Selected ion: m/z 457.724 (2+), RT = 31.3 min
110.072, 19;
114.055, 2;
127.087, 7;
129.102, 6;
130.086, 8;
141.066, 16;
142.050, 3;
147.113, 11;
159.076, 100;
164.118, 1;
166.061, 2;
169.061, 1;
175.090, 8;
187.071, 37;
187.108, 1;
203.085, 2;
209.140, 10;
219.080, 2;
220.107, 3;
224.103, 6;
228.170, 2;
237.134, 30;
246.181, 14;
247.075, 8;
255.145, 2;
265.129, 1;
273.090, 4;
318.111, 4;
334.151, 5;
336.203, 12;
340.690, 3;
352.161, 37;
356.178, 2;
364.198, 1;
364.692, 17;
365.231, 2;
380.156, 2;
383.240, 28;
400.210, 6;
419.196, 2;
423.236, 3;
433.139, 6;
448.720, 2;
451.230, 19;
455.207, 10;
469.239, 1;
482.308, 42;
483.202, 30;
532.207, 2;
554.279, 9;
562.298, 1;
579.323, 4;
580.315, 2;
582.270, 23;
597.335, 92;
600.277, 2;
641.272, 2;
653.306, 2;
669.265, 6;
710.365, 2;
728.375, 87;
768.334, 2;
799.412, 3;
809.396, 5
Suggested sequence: DAMDVHVK
How sure: almost certain, 99%
Mods: none
Elemental formula: C38H63N11O13S
Intensity explained: 85%
Bond coverage: 7 of 7
Organism: Homo sapiens
Observed mass: 913.433 Da
Stretches of unproven order: none
Marked peaks:
y1 +K 147.113
y2 +V 246.181
y3 +H 383.240
y4 +V 482.308
y5 +D 597.335
y6 +M 728.375
y6++ 364.692
y7 +A 799.412
y7++ 400.210
b2 +DA 187.071
b3 +M 318.111
b4 +D 433.139
b5 +V 532.207
b6 +H 669.265
b7 +V 768.334
y1-H2O 129.102
y1-NH3 130.086
y2-H2O 228.170
y3-H2O 365.231
y5-H2O 579.323
y6-H2O 710.365
y6-NH3++ 356.178
b2-H2O 169.061
a2 159.076
a6 641.272
prec-H2O++ 448.720
int(AM-CO) 175.090
int(AM) 203.085
int(VH-CO) 209.140
int(MD-CO) 219.080
int(VH) 237.134
int(MD) 247.075
int(VHV) 336.203
int(DVH) 352.161
int(DVHV) 451.230
int(MDVH) 483.202
imm(H) 110.072

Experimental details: This sample is of Homo sapiens origin. The peptide ions were fragmented by HCD.